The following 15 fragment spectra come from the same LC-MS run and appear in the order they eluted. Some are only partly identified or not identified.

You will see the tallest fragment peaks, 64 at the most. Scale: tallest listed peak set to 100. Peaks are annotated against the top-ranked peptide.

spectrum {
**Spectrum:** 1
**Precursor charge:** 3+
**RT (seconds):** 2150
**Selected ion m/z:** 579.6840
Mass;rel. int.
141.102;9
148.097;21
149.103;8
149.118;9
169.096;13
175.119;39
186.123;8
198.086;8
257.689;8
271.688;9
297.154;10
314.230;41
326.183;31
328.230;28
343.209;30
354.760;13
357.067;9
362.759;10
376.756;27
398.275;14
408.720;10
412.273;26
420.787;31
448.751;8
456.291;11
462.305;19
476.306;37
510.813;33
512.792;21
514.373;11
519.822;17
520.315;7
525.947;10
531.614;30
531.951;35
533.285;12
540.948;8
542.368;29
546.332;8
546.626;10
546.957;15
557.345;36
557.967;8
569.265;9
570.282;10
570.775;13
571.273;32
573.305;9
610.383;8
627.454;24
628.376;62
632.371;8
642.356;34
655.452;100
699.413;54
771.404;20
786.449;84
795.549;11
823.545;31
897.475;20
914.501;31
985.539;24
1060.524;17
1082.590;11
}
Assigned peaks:
- internal PA-CO, 141.102
- internal PA, 169.096
- y1, 175.119
- b5^2, 271.688
- internal PAQ, 297.154
- y3-NH3, 326.183
- b6^2, 328.230
- y3, 343.209
- b7^2, 376.756
- b8^2, 412.273
- y9-H2O^2, 448.751
- y4, 456.291
- b9^2, 476.306
- b10-H2O^2, 510.813
- a5, 514.373
- b10^2, 519.822
- y11-NH3^2, 533.285
- b5, 542.368
- b11-H2O^2, 546.332
- y5, 557.345
- a6, 627.454
- y6, 628.376
- b13-H2O^2, 632.371
- b6, 655.452
- y7, 699.413
- y8, 786.449
- a8, 795.549
- b8, 823.545
- y9-NH3, 897.475
- y9, 914.501
- y10, 985.539
- y11, 1082.590
Sequence: K(me2)AK(me2)SALPAQSAATLPAR, probability 0.80; alternatively (me2)-KAK(me2)SALPAQSAATLPAR, probability 0.10; alternatively other, probability 0.10
Positional isomers that this scan does not fully resolve.
Organism: Mus musculus
Measured neutral mass: 1736.030 Da

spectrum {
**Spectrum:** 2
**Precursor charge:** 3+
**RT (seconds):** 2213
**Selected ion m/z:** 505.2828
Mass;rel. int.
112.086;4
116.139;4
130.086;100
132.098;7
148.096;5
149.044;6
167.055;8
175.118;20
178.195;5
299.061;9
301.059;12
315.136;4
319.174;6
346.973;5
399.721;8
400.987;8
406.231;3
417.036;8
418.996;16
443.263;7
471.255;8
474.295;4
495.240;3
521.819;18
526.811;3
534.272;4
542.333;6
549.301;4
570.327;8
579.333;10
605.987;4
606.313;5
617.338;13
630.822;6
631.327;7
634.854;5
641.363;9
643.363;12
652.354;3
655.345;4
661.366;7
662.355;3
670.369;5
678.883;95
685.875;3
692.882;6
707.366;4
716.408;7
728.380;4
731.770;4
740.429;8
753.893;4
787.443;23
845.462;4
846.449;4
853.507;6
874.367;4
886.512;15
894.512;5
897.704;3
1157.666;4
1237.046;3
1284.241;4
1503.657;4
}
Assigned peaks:
- immonium R-NH3, 112.086
- a1, 130.086
- y1, 175.118
- b7^2, 399.721
- internal AQDK(me2), 471.255
- y9^2, 521.819
- y10-H2O^2, 570.327
- y10^2, 579.333
- y5, 617.338
- y11-NH3^2, 634.854
- y11^2, 643.363
- b12-H2O^2, 661.366
- b12^2, 670.369
- y12^2, 678.883
- y6, 716.408
- y7, 787.443
- y8, 886.512
- y10, 1157.666
Sequence: (me2)-EAQDK(me2)VAVLSQNR, probability 0.90
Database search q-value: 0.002
Measured neutral mass: 1512.827 Da
Order taken from the database: L9-N12

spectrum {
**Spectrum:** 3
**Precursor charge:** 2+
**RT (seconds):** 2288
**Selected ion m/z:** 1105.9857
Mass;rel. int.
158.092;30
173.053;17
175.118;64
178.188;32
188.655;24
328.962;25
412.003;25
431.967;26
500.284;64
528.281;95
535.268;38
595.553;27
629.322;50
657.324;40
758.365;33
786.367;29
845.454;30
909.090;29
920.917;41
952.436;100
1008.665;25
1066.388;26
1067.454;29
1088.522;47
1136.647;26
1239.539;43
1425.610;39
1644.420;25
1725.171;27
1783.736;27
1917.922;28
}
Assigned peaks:
- y1-NH3, 158.092
- y1, 175.118
- a5, 500.284
- b5, 528.281
- y4, 535.268
- b6, 657.324
- a7, 758.365
- b7, 786.367
- y8, 952.436
- y9, 1067.454
- y11, 1239.539
- y13, 1425.610
Sequence: AGNE(me)K(me)EEGETADTVGC(cam)C(cam)SLR, probability 0.30; alternatively AGNEK(me)E(me)EGETADTVGC(cam)C(cam)SLR, probability 0.05; alternatively other, probability 0.65
Positional isomers that this scan does not fully resolve.
Measured neutral mass: 2209.957 Da

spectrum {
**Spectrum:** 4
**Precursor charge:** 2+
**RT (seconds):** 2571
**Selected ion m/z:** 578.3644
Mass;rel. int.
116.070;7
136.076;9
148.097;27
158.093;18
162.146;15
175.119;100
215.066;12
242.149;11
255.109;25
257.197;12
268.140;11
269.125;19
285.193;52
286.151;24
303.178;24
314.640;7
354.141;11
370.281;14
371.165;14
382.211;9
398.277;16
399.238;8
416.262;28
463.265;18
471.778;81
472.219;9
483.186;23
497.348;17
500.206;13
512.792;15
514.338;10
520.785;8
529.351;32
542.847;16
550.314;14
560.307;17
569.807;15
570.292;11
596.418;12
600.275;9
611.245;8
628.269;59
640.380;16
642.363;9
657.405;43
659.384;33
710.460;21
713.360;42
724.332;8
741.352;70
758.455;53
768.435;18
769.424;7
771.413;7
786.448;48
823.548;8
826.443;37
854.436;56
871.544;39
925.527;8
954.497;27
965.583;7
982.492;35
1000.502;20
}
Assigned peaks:
- y1-NH3, 158.093
- y1, 175.119
- a3, 257.197
- b3, 285.193
- a4, 370.281
- b4, 398.277
- b5, 497.348
- y9^2, 514.338
- y10^2, 542.847
- y5, 560.307
- b6, 596.418
- y6-NH3, 642.363
- y6, 659.384
- b7, 710.460
- y7, 758.455
- b8, 823.548
- y8, 871.544
Sequence: AGK(me2)IVVNLTGR, probability 0.90
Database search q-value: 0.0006
Organism: Mus musculus
Measured neutral mass: 1154.714 Da
Order taken from the database: T9-G10

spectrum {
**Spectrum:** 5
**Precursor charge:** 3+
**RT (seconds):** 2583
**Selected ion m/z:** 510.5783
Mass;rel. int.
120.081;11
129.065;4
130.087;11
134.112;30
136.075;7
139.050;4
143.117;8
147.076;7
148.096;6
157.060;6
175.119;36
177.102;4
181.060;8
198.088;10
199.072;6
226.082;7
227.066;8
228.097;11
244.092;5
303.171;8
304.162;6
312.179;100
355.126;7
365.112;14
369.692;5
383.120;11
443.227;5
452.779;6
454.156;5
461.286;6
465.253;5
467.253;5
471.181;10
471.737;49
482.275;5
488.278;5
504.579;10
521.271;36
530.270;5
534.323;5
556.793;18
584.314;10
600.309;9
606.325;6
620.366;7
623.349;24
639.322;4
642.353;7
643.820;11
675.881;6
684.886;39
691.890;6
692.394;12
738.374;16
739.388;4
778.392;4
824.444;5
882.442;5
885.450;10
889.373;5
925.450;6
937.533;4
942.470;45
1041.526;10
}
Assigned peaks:
- immonium F, 120.081
- immonium Y, 136.075
- y1, 175.119
- b2-H2O, 226.082
- b2-NH3, 227.066
- b2, 244.092
- y4-H2O^2, 303.171
- y2, 304.162
- y4^2, 312.179
- y5^2, 369.692
- y6^2, 443.227
- b5-H2O, 471.181
- y7^2, 471.737
- parent-H2O^3, 504.579
- y8^2, 521.271
- y9^2, 556.793
- y10^2, 600.309
- y4-NH3, 606.325
- y4, 623.349
- y11^2, 643.820
- y5, 738.374
- y6, 885.450
- b9-H2O, 889.373
- y7-NH3, 925.450
- y7, 942.470
- y8, 1041.526
Sequence: QDSSAVGFDYK(me2)ER, probability 0.90
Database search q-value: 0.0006
Organism: Mus musculus
Measured neutral mass: 1528.713 Da
Order taken from the database: Q1-D2, Y10-K11

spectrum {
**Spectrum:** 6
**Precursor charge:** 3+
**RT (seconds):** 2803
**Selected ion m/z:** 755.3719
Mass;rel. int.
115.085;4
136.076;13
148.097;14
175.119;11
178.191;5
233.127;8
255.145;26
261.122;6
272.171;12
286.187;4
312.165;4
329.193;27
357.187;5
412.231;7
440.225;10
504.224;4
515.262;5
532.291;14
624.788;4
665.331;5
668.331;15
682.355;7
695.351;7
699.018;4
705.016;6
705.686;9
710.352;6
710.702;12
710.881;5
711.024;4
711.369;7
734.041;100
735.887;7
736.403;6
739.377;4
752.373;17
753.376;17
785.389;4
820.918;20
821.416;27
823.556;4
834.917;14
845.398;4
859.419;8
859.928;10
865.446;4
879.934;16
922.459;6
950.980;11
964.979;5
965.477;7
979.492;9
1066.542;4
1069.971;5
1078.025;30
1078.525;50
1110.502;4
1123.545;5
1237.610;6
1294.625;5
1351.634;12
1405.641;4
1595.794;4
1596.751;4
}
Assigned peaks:
- immonium Y, 136.076
- y1, 175.119
- y2-NH3, 255.145
- y2, 272.171
- a3, 329.193
- b3, 357.187
- b4-CH4SO, 440.225
- b4, 504.224
- y4-NH3, 515.262
- y4, 532.291
- y5, 695.351
- parent-CH4SO^3, 734.041
- y6, 752.373
- b17^2, 785.389
- y7, 865.446
- y9, 979.492
- y10, 1066.542
- y11, 1123.545
- y13, 1237.610
- y14, 1294.625
- y15, 1351.634
Sequence: R(me2)GDM(ox)PQR(me2)GGGGGSGGIGYPYPR, probability 0.85; alternatively other, probability 0.15
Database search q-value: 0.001
Organism: Mus musculus
Measured neutral mass: 2263.094 Da
Order taken from the database: R1-D3, P5-R7, P19-Y20

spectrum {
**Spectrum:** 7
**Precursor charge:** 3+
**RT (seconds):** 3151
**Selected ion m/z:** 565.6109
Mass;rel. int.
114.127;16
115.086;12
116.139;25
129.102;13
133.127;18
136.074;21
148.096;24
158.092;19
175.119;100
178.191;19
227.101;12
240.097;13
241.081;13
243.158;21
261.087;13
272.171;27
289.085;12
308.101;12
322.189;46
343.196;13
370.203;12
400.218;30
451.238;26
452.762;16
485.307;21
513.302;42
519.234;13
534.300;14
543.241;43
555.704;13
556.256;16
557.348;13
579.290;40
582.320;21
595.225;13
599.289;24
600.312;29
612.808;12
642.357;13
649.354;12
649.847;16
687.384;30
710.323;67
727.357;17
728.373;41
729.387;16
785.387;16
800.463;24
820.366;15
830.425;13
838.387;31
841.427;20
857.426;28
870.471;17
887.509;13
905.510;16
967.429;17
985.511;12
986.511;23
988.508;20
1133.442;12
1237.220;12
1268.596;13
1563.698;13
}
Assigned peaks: nothing assigned
Sequence: none found
Measured neutral mass: 1693.811 Da

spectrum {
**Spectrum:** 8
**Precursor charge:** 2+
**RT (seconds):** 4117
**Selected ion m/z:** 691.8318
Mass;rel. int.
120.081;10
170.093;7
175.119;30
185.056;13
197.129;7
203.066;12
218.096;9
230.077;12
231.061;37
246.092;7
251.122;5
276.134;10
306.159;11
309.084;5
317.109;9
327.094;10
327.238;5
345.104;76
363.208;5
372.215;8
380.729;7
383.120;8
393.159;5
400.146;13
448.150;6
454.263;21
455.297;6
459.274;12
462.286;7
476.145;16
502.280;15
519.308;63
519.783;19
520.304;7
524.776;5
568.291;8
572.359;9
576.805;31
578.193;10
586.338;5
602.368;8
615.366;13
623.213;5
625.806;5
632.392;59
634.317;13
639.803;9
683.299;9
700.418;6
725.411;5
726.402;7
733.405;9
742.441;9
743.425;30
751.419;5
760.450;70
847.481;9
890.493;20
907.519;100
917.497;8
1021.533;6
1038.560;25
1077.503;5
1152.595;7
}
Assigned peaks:
- immonium F, 120.081
- y1, 175.119
- a2, 203.066
- internal NM-CO, 218.096
- internal DN, 230.077
- b2, 231.061
- internal NM, 246.092
- internal FQ, 276.134
- y2, 306.159
- a3, 317.109
- b3-H2O, 327.094
- internal IGK(me2), 327.238
- b3, 345.104
- y6-NH3^2, 372.215
- y6^2, 380.729
- internal NMF, 393.159
- a4, 448.150
- y7^2, 454.263
- internal QIGK(me2), 455.297
- y3, 462.286
- b4, 476.145
- y4-NH3, 502.280
- y4, 519.308
- y8^2, 519.783
- y9-NH3^2, 568.291
- y9^2, 576.805
- y5-NH3, 615.366
- b5, 623.213
- y10-NH3^2, 625.806
- y5, 632.392
- y10^2, 634.317
- y6-NH3, 743.425
- y6, 760.450
- y7-NH3, 890.493
- y7, 907.519
- y8-NH3, 1021.533
- y8, 1038.560
- b9, 1077.503
- y9, 1152.595
Sequence: DDNMFQIGK(me2)MR, probability 0.90
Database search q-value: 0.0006
Organism: Mus musculus
Measured neutral mass: 1381.649 Da
Order taken from the database: none

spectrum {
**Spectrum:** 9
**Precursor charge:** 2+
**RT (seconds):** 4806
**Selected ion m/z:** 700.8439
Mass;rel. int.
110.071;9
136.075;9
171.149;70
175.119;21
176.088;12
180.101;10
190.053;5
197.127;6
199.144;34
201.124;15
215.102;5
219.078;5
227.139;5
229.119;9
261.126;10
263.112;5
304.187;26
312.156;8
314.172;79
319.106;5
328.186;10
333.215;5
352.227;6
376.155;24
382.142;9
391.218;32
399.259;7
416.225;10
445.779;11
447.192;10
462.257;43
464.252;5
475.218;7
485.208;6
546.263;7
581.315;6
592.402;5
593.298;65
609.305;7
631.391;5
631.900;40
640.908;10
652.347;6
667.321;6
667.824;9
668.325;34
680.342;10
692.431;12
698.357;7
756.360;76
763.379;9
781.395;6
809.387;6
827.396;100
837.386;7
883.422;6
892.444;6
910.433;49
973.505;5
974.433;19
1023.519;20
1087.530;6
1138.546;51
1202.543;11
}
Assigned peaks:
- immonium Y, 136.075
- a2, 171.149
- b2, 199.144
- internal DL-CO, 201.124
- internal VD, 215.102
- internal M(ox)A, 219.078
- internal DL, 229.119
- internal LM(ox), 261.126
- y2, 304.187
- b3, 314.172
- internal VDL, 328.186
- internal DLM(ox), 376.155
- internal M(ox)AY, 382.142
- y3, 391.218
- internal DLM(ox)A, 447.192
- y4, 462.257
- y5, 593.298
- y6, 756.360
- y7-H2O, 809.387
- y7, 827.396
- y8-CH4SO, 910.433
- y8, 974.433
- y9-CH4SO, 1023.519
- y10-CH4SO, 1138.546
- y10, 1202.543
Sequence: VVDLM(ox)AYMASK(me2)E, probability 0.85; alternatively other, probability 0.15
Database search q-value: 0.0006
Measured neutral mass: 1399.673 Da
Order taken from the database: K11-E12

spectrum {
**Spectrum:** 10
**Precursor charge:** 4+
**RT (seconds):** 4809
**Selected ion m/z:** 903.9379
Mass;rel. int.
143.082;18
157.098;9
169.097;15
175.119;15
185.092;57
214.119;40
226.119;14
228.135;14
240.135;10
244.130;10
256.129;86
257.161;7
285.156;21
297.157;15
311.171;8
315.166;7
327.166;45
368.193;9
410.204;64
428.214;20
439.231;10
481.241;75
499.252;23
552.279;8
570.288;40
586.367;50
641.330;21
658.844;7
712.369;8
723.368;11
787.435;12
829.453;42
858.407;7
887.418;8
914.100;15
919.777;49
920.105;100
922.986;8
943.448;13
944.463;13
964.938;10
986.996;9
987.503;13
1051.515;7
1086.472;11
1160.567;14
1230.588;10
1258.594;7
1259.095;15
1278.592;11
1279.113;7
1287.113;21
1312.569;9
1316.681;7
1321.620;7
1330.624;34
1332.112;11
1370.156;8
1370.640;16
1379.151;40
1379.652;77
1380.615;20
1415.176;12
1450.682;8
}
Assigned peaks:
- b2, 143.082
- y1, 175.119
- b3, 214.119
- a4, 257.161
- b4, 285.156
- b6-H2O, 439.231
- y5, 586.367
- y7, 829.453
Sequence: AAAAATAAAAAAPSGGGGGGEEERLEEKSEDQDLQGLR picked at isotope +1, probability 0.60; alternatively other, probability 0.40
Measured neutral mass: 3611.722 Da (M+1 peak)

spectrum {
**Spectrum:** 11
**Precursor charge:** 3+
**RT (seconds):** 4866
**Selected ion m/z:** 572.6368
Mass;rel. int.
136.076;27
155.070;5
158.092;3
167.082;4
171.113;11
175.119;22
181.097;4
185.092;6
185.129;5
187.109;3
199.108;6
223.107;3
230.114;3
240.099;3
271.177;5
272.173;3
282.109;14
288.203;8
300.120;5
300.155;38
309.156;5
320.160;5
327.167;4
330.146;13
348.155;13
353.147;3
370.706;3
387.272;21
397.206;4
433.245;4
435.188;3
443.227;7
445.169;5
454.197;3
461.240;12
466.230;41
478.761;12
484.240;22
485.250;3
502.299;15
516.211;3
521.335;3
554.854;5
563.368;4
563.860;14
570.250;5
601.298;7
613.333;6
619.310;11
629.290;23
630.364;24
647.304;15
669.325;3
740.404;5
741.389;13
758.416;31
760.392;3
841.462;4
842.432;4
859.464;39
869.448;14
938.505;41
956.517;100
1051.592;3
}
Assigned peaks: nothing assigned
Sequence: unknown
Measured neutral mass: 1714.889 Da

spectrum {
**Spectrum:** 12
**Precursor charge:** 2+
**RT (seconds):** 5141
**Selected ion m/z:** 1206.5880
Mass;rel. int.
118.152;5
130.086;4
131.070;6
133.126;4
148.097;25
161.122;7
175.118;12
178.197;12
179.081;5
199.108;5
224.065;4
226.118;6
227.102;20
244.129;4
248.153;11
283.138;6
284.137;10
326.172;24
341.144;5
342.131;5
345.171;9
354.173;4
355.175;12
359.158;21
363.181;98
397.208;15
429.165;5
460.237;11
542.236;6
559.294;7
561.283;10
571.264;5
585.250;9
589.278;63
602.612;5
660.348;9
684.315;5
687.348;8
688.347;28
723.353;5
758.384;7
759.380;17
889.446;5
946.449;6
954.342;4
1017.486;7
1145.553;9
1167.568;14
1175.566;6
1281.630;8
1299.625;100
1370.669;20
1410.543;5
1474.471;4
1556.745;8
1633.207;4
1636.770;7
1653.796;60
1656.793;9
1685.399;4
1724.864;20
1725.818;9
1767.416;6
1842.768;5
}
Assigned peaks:
- a2, 133.126
- b2, 161.122
- y1, 175.118
- internal PE-CO, 199.108
- internal APG, 226.118
- internal PE, 227.102
- b3, 248.153
- internal APGG, 283.138
- internal PW, 284.137
- internal PEV, 326.172
- internal DPE, 342.131
- b4-H2O, 345.171
- internal APW, 355.175
- b4, 363.181
- internal PEVA, 397.208
- internal SDPE, 429.165
- b5, 460.237
- y7, 559.294
- a6, 561.283
- b6-H2O, 571.264
- b6, 589.278
- a7, 660.348
- y9, 687.348
- b7, 688.347
- y10, 758.384
- b8, 759.380
- y11, 889.446
- y12, 946.449
- y13, 1017.486
- y15, 1145.553
- y17, 1299.625
- y18, 1370.669
- y19, 1556.745
- b18-H2O, 1636.770
- y20, 1653.796
- b19, 1725.818
Sequence: (me2+4)-GASDPEVAPWAPGGAAGMAGAGAGAGAR, probability 0.90
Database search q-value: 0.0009
Organism: Mus musculus
Measured neutral mass: 2411.161 Da
Order taken from the database: G1-A2, P12-G13, G14-A15, G20-A21, G22-A27

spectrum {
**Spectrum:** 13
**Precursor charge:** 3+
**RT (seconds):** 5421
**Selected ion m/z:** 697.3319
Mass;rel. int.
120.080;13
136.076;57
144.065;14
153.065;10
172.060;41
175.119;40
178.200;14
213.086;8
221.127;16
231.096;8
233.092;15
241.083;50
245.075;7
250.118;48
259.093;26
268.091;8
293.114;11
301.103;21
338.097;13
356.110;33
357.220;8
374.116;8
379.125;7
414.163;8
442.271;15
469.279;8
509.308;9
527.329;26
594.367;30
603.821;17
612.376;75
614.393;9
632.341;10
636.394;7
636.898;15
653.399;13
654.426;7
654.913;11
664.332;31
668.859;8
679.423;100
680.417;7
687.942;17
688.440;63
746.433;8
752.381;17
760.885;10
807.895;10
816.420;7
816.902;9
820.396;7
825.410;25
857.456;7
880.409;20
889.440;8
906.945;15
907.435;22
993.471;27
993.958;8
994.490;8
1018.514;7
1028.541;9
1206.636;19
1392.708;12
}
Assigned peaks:
- immonium Y, 136.076
- y1, 175.119
- a2, 250.118
- y10^2, 603.821
- y5, 664.332
- y12-NH3^2, 752.381
- y12^2, 760.885
- y13-H2O^2, 816.420
- y13-NH3^2, 816.902
- y13^2, 825.410
- y7, 880.409
- y14^2, 906.945
- y8, 993.471
- y10, 1206.636
- y11, 1392.708
Sequence: NYYEQWGK(me2)LTDC(cam)VVMR, probability 0.90
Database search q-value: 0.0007
Organism: Mus musculus
Measured neutral mass: 2088.974 Da
Order taken from the database: N1-Y2, G7-K8, T10-D11, C12-M15

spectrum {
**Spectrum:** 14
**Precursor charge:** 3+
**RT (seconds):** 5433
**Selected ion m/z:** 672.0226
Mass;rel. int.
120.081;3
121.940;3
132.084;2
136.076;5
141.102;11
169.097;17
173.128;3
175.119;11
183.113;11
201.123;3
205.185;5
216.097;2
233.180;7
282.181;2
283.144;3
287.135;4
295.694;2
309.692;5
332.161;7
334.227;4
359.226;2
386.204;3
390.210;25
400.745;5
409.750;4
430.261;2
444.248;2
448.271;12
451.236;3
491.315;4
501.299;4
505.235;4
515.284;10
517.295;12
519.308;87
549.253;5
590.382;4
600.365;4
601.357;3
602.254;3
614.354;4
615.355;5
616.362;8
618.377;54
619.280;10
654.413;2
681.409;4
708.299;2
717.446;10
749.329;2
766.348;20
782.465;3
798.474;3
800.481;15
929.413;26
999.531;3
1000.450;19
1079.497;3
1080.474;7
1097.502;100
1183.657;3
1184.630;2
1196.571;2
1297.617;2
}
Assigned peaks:
- immonium F, 120.081
- immonium Y, 136.076
- internal PA-CO, 141.102
- internal PA, 169.097
- internal VT-CO, 173.128
- y1, 175.119
- internal VT-H2O, 183.113
- internal VT, 201.123
- a2, 205.185
- internal TN, 216.097
- b2, 233.180
- internal TNA, 287.135
- internal PAY, 332.161
- b3, 334.227
- internal VTNA, 386.204
- y3, 390.210
- b4-H2O, 430.261
- b4, 448.271
- a5, 491.315
- b5-H2O, 501.299
- y4, 505.235
- b5, 519.308
- y9^2, 549.253
- a6, 590.382
- b6-H2O, 600.365
- y5-NH3, 602.254
- b6, 618.377
- y5, 619.280
- internal PAYFND, 708.299
- b7, 717.446
- y6-NH3, 749.329
- y6, 766.348
- b8-H2O, 800.481
- y7, 929.413
- y8, 1000.450
- y9-H2O, 1079.497
- y9-NH3, 1080.474
- y9, 1097.502
- y10, 1196.571
- y11, 1297.617
Sequence: (me2+4)-TVTNAVVTVPAYFNDSQR, probability 0.90
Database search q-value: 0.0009
Organism: Mus musculus
Measured neutral mass: 2013.046 Da
Order taken from the database: T1-V2, S16-Q17

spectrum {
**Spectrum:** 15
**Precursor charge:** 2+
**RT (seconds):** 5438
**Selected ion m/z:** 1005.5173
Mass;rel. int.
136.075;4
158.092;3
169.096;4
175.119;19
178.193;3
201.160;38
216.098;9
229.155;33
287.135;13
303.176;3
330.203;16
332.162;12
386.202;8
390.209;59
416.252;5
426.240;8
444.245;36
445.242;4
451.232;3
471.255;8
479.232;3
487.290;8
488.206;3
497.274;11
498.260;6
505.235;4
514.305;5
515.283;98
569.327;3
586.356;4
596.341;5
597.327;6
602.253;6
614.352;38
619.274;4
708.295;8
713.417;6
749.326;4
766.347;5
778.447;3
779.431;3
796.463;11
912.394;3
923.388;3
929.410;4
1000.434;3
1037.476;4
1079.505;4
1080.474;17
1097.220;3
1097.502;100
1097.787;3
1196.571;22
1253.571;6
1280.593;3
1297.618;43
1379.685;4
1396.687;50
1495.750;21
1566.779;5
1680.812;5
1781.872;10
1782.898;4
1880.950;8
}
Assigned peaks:
- immonium Y, 136.075
- y1-NH3, 158.092
- internal PA, 169.096
- y1, 175.119
- a2, 201.160
- internal TN, 216.098
- b2, 229.155
- internal TNA, 287.135
- y2, 303.176
- b3, 330.203
- internal PAY, 332.162
- internal VTNA, 386.202
- y3, 390.209
- a4, 416.252
- b4-H2O, 426.240
- b4, 444.245
- internal PAYF, 479.232
- a5, 487.290
- y4-NH3, 488.206
- b5-H2O, 497.274
- b5-NH3, 498.260
- y4, 505.235
- b5, 515.283
- a6, 586.356
- b6-H2O, 596.341
- b6-NH3, 597.327
- y5-NH3, 602.253
- b6, 614.352
- y5, 619.274
- internal PAYFND, 708.295
- b7, 713.417
- y6-NH3, 749.326
- y6, 766.347
- b8-H2O, 796.463
- y7-NH3, 912.394
- y7, 929.410
- y9-NH3, 1080.474
- y9, 1097.502
- y10, 1196.571
- y11-NH3, 1280.593
- y11, 1297.618
- y12, 1396.687
- y13, 1495.750
- y14, 1566.779
- y16, 1781.872
- y17, 1880.950
Sequence: (me2)-TVTNAVVTVPAYFNDSQR, probability 0.90
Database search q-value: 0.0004
Organism: Mus musculus
Measured neutral mass: 2009.020 Da
Order taken from the database: P10-A11

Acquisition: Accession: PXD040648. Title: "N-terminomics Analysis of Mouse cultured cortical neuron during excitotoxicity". Sample origin: Mus musculus. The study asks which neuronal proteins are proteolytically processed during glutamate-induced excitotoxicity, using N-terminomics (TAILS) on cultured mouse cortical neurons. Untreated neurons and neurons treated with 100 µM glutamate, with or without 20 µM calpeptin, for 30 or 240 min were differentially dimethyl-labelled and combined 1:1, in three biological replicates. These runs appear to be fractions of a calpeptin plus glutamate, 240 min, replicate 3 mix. The sample: strain: C57BL/6; material: primary cortical neurons (embryonic, 7 days in vitro); medium: neurobasal medium with B27; extract: N-terminal peptide enrichment (TAILS); fraction: fraction 1. The proteins underwent trypsin digestion. Spectra were acquired by HCD fragmentation; the instrument was LTQ Orbitrap.